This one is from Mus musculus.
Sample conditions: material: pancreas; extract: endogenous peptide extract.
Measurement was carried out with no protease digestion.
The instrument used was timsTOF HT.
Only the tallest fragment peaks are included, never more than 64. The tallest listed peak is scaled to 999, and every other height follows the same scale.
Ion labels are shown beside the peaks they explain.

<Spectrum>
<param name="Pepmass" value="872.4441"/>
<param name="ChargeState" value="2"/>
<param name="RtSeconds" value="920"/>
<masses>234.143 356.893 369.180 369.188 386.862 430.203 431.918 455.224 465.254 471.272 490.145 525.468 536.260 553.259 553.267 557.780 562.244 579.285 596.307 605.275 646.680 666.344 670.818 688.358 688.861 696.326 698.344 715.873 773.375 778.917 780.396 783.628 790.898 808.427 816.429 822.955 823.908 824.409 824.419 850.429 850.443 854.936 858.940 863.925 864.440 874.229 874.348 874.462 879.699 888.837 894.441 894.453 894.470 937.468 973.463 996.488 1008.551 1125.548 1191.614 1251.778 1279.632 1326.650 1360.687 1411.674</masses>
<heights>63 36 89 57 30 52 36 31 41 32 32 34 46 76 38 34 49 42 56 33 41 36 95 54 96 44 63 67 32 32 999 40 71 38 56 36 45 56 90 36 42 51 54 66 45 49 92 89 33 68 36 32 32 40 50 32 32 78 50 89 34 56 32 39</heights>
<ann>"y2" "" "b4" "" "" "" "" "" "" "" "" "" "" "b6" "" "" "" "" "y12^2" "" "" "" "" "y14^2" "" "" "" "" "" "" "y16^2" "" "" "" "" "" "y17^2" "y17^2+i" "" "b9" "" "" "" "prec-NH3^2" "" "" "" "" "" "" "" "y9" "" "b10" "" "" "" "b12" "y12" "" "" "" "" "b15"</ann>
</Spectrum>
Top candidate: PSPSPSPSLSSTQSAVSK (very high, 99%)
Formula: C73H122N20O29 | Intensity explained: 43% | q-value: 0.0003 | Species: Mus musculus